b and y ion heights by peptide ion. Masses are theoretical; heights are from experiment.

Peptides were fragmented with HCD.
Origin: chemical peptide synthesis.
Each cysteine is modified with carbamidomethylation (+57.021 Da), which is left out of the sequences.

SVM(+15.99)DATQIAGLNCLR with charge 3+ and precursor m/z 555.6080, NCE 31
175.119 100 y(1)
187.108 19 b(2)
281.642 22 y(4)²⁺
288.203 10 y(2)
334.143 8 b(3)
449.170 6 b(4)
458.755 1 y(8)²⁺
520.207 4 b(5)
522.785 6 y(9)²⁺
562.277 8 y(4)
621.255 9 b(6)
732.382 12 y(6)
749.313 17 b(7)
1217.583 2 b(12)

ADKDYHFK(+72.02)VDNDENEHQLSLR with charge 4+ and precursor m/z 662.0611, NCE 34
175.119 68 y(1)
187.071 17 b(2)
288.203 18 y(2)
315.166 4 b(3)
365.661 17 b(6)²⁺
375.235 50 y(3)
377.222 47 y(6)²⁺
430.193 21 b(4)
431.203 3 b(10)³⁺
439.196 3 b(7)²⁺
441.743 5 y(7)²⁺
488.319 63 y(4)
498.765 17 y(8)²⁺
539.254 26 b(8)²⁺
563.286 23 y(9)²⁺
588.788 4 b(9)²⁺
593.257 9 b(5)
616.378 100 y(5)
620.799 10 y(10)²⁺
639.310 4 y(15)³⁺
646.301 15 b(10)²⁺
677.821 22 y(11)²⁺
684.996 17 y(16)³⁺
703.323 11 b(11)²⁺
730.315 37 b(6)
735.334 50 y(12)²⁺
739.350 12 y(17)³⁺
753.437 65 y(6)
760.836 13 b(12)²⁺
777.693 23 y(18)³⁺
784.869 44 y(13)²⁺
820.391 10 y(19)³⁺
825.358 5 b(13)²⁺
858.733 7 y(20)³⁺
877.384 18 b(7)
882.379 5 b(14)²⁺
882.479 24 y(7)
884.927 20 y(14)²⁺
946.900 3 b(15)²⁺
958.461 16 y(15)²⁺
996.522 27 y(8)
1026.990 4 y(16)²⁺
1077.500 9 b(8)
1108.522 7 y(17)²⁺
1125.565 12 y(9)
1176.568 5 b(9)
1240.592 7 y(10)
1354.635 7 y(11)
1469.661 12 y(12)
1568.730 4 y(13)

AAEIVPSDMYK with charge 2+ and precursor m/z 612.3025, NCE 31
143.081 61 b(2)
147.113 13 y(1)
272.124 69 b(3)
310.176 7 y(2)
370.668 15 y(6)²⁺
385.208 35 b(4)
420.202 4 y(7)²⁺
441.217 9 y(3)
484.277 3 b(5)
541.265 1 y(9)²⁺
556.244 9 y(4)
581.329 1 b(6)
643.276 9 y(5)
668.361 1 b(7)
740.328 100 y(6)
783.388 1 b(8)
839.397 36 y(7)
952.481 15 y(8)
1081.523 7 y(9)

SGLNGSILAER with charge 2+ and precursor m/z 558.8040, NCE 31
145.061 6 b(2)
175.119 100 y(1)
258.145 11 b(3)
301.187 10 y(5)²⁺
304.162 7 y(2)
375.199 1 y(3)
429.209 1 b(5)
430.235 5 y(8)²⁺
488.283 15 y(4)
516.241 1 b(6)
601.367 9 y(5)
688.399 10 y(6)
742.409 1 b(8)
745.420 25 y(7)
859.463 15 y(8)
942.489 1 b(10)
972.547 7 y(9)